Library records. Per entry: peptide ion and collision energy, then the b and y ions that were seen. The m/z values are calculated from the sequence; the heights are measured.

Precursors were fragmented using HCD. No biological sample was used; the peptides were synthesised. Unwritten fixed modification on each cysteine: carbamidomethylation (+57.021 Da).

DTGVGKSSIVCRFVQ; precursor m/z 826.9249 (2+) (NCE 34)
1436.77 | 28 "y13"
1280.68 | 560 "y11"
1223.66 | 126 "y10"
1095.56 | 1000 "y9"
1008.53 | 418 "y8"
944.50 | 29 "b10"
921.50 | 216 "y7"
845.44 | 28 "b9"
808.41 | 360 "y6"
769.41 | 173 "y14²⁺"
753.89 | 87 "b14²⁺"
732.35 | 35 "b8"
718.89 | 136 "y13²⁺"
709.35 | 282 "y5"
704.36 | 123 "b13²⁺"
690.38 | 148 "y12²⁺"
645.32 | 129 "b7"
640.84 | 157 "y11²⁺"
630.82 | 115 "b12²⁺"
612.33 | 105 "y10²⁺"
558.29 | 42 "b6"
549.31 | 102 "y4"
430.19 | 79 "b5"
373.17 | 149 "b4"
274.10 | 351 "b3"
217.08 | 150 "b2"
147.08 | 426 "y1"

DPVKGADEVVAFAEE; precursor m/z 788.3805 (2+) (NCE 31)
1299.66 | 146 "b13"
1228.62 | 220 "b12"
1081.55 | 952 "b11"
1010.52 | 488 "b10"
911.45 | 1000 "b9"
893.43 | 103 "y8"
812.38 | 378 "b8"
714.85 | 38 "b14²⁺"
683.34 | 71 "b7"
665.31 | 67 "y6"
614.81 | 90 "b12²⁺"
568.31 | 138 "b6"
566.25 | 69 "y5"
541.28 | 633 "b11²⁺"
505.76 | 833 "b10²⁺"
497.27 | 71 "b5"
495.21 | 131 "y4"
456.23 | 481 "b9²⁺"
440.25 | 98 "b4"
406.69 | 68 "b8²⁺"
348.14 | 396 "y3"
312.16 | 166 "b3"
277.10 | 330 "y2"
213.09 | 93 "b2"
148.06 | 386 "y1"

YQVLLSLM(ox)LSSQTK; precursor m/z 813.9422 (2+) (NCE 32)
1335.76 | 234 "y12"
1236.69 | 275 "y11"
1123.60 | 213 "y10"
1010.52 | 477 "y9"
810.40 | 171 "y7"
663.37 | 165 "y6"
562.30 | 126 "y10²⁺"
391.20 | 568 "b3"
292.13 | 1000 "b2"

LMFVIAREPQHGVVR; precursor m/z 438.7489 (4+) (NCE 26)
754.43 | 99 "y13²⁺"
680.89 | 402 "y12²⁺"
631.36 | 1000 "y11²⁺"
574.82 | 264 "y10²⁺"
567.34 | 73 "y5"
546.97 | 200 "y14³⁺"
539.30 | 33 "y9²⁺"
503.29 | 565 "y13³⁺"
454.27 | 157 "y12³⁺"
430.28 | 112 "y4"
421.24 | 84 "y11³⁺"
396.73 | 42 "y7²⁺"
284.17 | 71 "y5²⁺"
245.13 | 82 "b2"
175.12 | 39 "y1"

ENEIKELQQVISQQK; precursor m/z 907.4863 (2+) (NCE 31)
1539.80 | 20 "b13"
1441.84 | 83 "y12"
1411.74 | 30 "b12"
1328.75 | 479 "y11"
1324.71 | 197 "b11"
1211.63 | 141 "b10"
1200.66 | 658 "y10"
1112.56 | 83 "b9"
1071.62 | 451 "y9"
984.50 | 99 "b8"
958.53 | 357 "y8"
856.44 | 199 "b7"
842.97 | 167 "y14²⁺"
834.43 | 73 "b14²⁺"
830.47 | 245 "y7"
785.94 | 155 "y13²⁺"
743.36 | 234 "b6"
721.42 | 317 "y12²⁺"
702.41 | 219 "y6"
664.88 | 404 "y11²⁺"
614.31 | 19 "b5"
606.32 | 68 "b10²⁺"
603.35 | 448 "y5"
556.78 | 72 "b9²⁺"
490.26 | 1000 "y4"
486.22 | 209 "b4"
403.23 | 119 "y3"
373.14 | 783 "b3"
275.17 | 210 "y2"
244.09 | 142 "b2"
147.11 | 78 "y1"

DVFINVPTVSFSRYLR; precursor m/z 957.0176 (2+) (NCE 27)
1225.67 | 194 "y10"
928.50 | 45 "y7"
899.50 | 1000 "y15²⁺"
849.97 | 88 "y14²⁺"
776.44 | 75 "y13²⁺"
719.89 | 44 "y12²⁺"
688.37 | 172 "b6"
662.87 | 57 "y11²⁺"
613.34 | 159 "y10²⁺"
589.30 | 131 "b5"
475.26 | 117 "b4"
451.27 | 25 "y3"
362.17 | 293 "b3"
215.10 | 78 "b2"
175.12 | 241 "y1"

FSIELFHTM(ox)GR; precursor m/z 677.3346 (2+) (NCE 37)
1206.59 | 49 "y10"
1006.48 | 435 "y8"
877.43 | 412 "y7"
764.35 | 832 "y6"
617.28 | 843 "y5"
590.32 | 154 "b5"
503.74 | 201 "y8²⁺"
480.22 | 631 "y4"
477.23 | 413 "b4"
439.22 | 145 "y7²⁺"
382.68 | 184 "y6²⁺"
379.18 | 138 "y3"
348.19 | 178 "b3"
309.14 | 318 "y5²⁺"
235.11 | 1000 "b2"
232.14 | 247 "y2"
175.12 | 240 "y1"